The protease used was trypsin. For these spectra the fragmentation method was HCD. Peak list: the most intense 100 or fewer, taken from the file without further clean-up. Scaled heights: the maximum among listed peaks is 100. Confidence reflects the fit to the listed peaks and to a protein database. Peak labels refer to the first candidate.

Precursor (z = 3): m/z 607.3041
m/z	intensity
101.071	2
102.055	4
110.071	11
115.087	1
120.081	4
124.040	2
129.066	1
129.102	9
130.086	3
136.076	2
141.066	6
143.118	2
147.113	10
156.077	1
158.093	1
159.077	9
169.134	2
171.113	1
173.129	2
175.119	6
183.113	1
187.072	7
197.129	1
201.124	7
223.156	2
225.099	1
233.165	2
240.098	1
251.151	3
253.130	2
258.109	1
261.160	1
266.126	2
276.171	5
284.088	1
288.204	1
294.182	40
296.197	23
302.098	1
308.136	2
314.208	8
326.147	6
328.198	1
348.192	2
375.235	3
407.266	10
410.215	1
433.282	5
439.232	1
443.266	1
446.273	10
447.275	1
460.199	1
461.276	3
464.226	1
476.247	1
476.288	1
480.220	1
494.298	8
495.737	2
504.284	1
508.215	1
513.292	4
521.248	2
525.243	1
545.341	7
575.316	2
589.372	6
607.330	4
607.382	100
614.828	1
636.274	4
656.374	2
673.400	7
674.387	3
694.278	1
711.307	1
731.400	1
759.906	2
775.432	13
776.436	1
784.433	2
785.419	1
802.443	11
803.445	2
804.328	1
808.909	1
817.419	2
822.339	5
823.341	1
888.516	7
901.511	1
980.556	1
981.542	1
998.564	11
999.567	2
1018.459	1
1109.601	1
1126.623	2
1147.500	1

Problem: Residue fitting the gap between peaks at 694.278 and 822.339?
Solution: Gap of 128.061 observed, consistent with residue mass 128.059 for glutamine (Q).

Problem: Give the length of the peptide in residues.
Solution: The peptide has 17 residues.

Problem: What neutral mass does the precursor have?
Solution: Using (m/z − 1.00728) × 3, the mass is 1818.890 Da.

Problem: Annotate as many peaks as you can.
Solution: 175.12 -> y1; 288.20 -> y2; 375.24 -> y3; 446.27 -> y4; 545.34 -> y5; 673.40 -> y6; 802.44 -> y7; 901.51 -> y8; 998.56 -> y9; 1126.62 -> y10; 731.40 -> y13(2+); 759.91 -> y14(2+); 817.42 -> y15(2+); 187.07 -> b2; 302.10 -> b3; 694.28 -> b7; 822.34 -> b8; 460.20 -> b9(2+); 1018.46 -> b10; 1147.50 -> b11; 158.09 -> y1-NH3; 656.37 -> y6-NH3; 328.20 -> y6-H2O(2+); 784.43 -> y7-H2O; 785.42 -> y7-NH3; 980.56 -> y9-H2O; 981.54 -> y9-NH3; 1109.60 -> y10-NH3; 808.91 -> y15-NH3(2+); 284.09 -> b3-H2O; 804.33 -> b8-H2O; 159.08 -> a2; 464.23 -> PTHQ internal; 101.07 -> imm Q; 102.06 -> imm E; 110.07 -> imm H; 447.28 -> y4 13C; 803.45 -> y7 13C; 823.34 -> b8 13C; 999.57 -> y9 13C

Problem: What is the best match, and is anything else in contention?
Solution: GEDGPTHQPVEQVASLR
Confidence: 99%

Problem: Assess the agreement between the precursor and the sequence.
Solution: Theory gives m/z 607.3026; the error is then +2.4 ppm.

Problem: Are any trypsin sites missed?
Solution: There are none.

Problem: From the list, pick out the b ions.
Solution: b2, b3, b7, b8, b9, b10 and b11.

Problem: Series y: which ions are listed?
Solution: y1, y2, y3, y4, y5, y6, y7, y8, y9, y10, y13, y14 and y15.